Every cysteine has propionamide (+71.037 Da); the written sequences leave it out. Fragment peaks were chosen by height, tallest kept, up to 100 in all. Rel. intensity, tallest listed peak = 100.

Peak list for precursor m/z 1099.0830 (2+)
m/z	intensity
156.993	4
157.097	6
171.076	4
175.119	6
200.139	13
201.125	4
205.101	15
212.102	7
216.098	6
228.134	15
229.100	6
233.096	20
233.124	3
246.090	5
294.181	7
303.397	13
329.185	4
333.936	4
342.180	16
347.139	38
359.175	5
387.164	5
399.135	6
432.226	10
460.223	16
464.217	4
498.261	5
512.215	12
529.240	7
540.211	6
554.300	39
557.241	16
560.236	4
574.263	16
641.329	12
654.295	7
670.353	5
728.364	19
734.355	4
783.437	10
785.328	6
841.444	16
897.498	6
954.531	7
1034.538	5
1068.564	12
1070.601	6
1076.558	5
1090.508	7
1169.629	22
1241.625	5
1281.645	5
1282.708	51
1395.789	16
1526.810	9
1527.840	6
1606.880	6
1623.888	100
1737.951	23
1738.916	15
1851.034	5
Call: TMNLNPMILTNILSSPYFK, 99%
Explained intensity: 77%
Backbone bonds with an ion: 15 of 18
Source protein: Pre-mRNA-splicing factor 38B (PRPF38B, Q5VTL8)
Location: 55-73
Protein's organism: Homo sapiens
Observed mass: 2196.151 Da
Order taken from the database: T1-M2, P16-Y17, F18-K19
Fragment annotation: 294.18 -> y2 | 554.30 -> y4 | 641.33 -> y5 | 728.36 -> y6 | 841.44 -> y7 | 954.53 -> y8 | 1068.56 -> y9 | 1169.63 -> y10 | 1282.71 -> y11 | 1395.79 -> y12 | 1526.81 -> y13 | 1623.89 -> y14 | 1737.95 -> y15 | 1851.03 -> y16 | 233.10 -> b2 | 347.14 -> b3 | 460.22 -> b4 | 574.26 -> b5 | 1606.88 -> y14-NH3 | 557.24 -> b5-NH3 | 654.30 -> b6-NH3 | 785.33 -> b7-NH3 | 205.10 -> a2 | 432.23 -> a4 | 200.14 -> internal NL-CO | 201.13 -> internal LS | 212.10 -> internal NP | 216.10 -> internal TN | 228.13 -> internal NL | 229.10 -> internal PM | 246.09 -> internal MN | 329.19 -> internal LTN | 342.18 -> internal NLN | 359.18 -> internal MNL

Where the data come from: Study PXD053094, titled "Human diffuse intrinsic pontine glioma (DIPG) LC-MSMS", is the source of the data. The sample analysed here came from Homo sapiens. Sample details: material: anti-Flag immunoprecipitate from whole-cell lysate; extract: Flag affinity pull-down, SDS-PAGE gel bands. Enzyme used for proteolysis: trypsin. Instrument used: Q Exactive HF. Fragmentation used: HCD.